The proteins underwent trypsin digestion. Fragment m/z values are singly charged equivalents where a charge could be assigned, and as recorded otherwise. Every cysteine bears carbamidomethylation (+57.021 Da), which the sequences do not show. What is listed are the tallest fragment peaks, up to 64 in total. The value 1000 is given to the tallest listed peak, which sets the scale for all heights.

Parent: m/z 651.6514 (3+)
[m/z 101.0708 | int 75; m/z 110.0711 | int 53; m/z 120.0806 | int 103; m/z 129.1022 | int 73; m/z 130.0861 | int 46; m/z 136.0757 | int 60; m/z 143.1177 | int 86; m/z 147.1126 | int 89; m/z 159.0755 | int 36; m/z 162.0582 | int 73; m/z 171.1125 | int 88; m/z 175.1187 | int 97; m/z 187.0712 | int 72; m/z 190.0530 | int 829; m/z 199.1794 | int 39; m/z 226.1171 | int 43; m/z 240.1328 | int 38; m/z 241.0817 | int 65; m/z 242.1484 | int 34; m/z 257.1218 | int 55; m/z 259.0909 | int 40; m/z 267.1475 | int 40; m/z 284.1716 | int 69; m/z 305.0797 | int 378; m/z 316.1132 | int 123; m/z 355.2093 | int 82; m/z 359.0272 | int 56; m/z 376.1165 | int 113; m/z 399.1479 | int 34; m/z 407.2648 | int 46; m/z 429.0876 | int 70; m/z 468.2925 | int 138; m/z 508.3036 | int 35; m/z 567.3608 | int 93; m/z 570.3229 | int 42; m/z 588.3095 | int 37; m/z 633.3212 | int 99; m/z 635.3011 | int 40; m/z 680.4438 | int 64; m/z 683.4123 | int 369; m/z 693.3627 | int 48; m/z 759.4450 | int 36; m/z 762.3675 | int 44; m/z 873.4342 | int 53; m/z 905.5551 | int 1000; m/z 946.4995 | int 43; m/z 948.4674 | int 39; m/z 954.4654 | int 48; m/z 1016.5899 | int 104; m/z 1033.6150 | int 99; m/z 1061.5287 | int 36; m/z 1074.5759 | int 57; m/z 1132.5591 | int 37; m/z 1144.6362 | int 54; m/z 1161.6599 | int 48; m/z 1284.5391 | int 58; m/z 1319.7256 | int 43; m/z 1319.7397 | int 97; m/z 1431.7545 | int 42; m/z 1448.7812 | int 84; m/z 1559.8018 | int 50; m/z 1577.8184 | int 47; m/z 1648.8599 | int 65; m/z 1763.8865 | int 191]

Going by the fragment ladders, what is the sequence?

Precursor m/z 651.6514 at 3+ works out to 1951.932 Da neutral mass.

Stepping through the y ions from the C-terminus, beginning from water plus a proton (19.018):
y1 147.1126: +128.0948 = K
y2 284.1716: +137.0590 = H
y3 355.2093: +71.0377 = A
y4 468.2925: +113.0832 = L/I
y5 567.3608: +99.0683 = V
y6 680.4438: +113.0830 = L/I
y8 905.5551: +225.1113 = a gap consistent with P + Q
y9 1033.6150: +128.0599 = Q
y(n) 1319.7397: +286.1247 = a gap (residues unknown)
y(n) 1448.7812: +129.0415 = E
y(n) 1577.8184: +129.0372 = E
y(n) 1648.8599: +71.0415 = A
y(n) 1763.8865: +115.0266 = D
MH+ minus the last y ion: 189.05 = M(+15.99) with the terminal +42.01

b ions, from the N-terminus, starting at a proton (1.007):
b1 190.0530: +189.0457 = M(+15.99) with the terminal +42.01
b2 305.0797: +115.0267 = D
b3 376.1165: +71.0368 = A

Putting the steps together: [+42.0106]-M[+15.9949]DAEE<286.1247>Q<225.1113>LVLAHK. This is not a full sequence. Each L may be isoleucine.

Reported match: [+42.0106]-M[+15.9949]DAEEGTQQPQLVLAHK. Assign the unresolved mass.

286.1247: GTQ, 286.128 by calculation
225.1113: PQ, 225.111 by calculation
Peptide mass: 1951.931 Da (calculated).

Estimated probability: 0.99
Fragment annotation:
mz,ion
147.1126,y1
284.1716,y2
355.2093,y3
468.2925,y4
567.3608,y5
680.4438,y6
905.5551,y8
1033.6150,y9
1319.7397,y12
1448.7812,y13
1577.8184,y14
1648.8599,y15
1763.8865,y16
190.0530,b1
305.0797,b2
376.1165,b3
129.1022,y1-H2O
130.0861,y1-NH3
267.1475,y2-NH3
1016.5899,y9-NH3
1144.6362,y10-NH3
1431.7545,y13-NH3
1559.8018,y14-H2O
241.0817,b2-CH4SO
162.0582,a1
159.0755,internal-GT
187.0712,internal-DA
226.1171,internal-QP
242.1484,internal-QL
257.1218,internal-QQ
259.0909,internal-EE
316.1132,internal-DAE
101.0708,immonium Q
110.0711,immonium H